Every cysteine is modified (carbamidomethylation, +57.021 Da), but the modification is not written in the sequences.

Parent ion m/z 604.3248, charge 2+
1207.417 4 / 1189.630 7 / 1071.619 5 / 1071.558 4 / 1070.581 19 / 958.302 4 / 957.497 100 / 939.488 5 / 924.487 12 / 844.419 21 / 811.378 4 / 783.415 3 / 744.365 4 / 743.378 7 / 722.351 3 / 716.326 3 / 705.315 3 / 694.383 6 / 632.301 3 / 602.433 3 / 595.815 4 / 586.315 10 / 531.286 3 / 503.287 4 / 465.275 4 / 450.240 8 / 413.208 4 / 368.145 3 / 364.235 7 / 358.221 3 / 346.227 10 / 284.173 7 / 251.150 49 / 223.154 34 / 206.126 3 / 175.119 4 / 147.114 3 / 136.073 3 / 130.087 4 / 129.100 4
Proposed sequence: HIITTQTEHK (prob. 99%)
PTMs: none
Precursor mass error: -0.5 ppm
Explained intensity: 76%
Backbone bonds with an ion: 8 of 9
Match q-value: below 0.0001
Order not fixed by the main ion series: T5-Q6
Marked peaks:
130.087  y1-17
147.114  y1
223.154  a2
251.150  b2
284.173  y2
346.227  b3-18
364.235  b3
413.208  y3
465.275  b4
595.815  p-17(2+)
694.383  b6
743.378  y6
844.419  y7
924.487  b8
939.488  y8-18
957.497  y8
1070.581  y9

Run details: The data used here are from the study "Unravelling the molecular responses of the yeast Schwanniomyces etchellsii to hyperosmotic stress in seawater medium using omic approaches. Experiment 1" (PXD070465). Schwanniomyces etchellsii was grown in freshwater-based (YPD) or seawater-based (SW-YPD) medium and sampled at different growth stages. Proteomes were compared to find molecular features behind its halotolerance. The sample: organism: Schwanniomyces etchellsii; strain: CECT 11406; material: yeast cells. The digesting enzyme was trypsin. Instrument of acquisition: TripleTOF 6600+.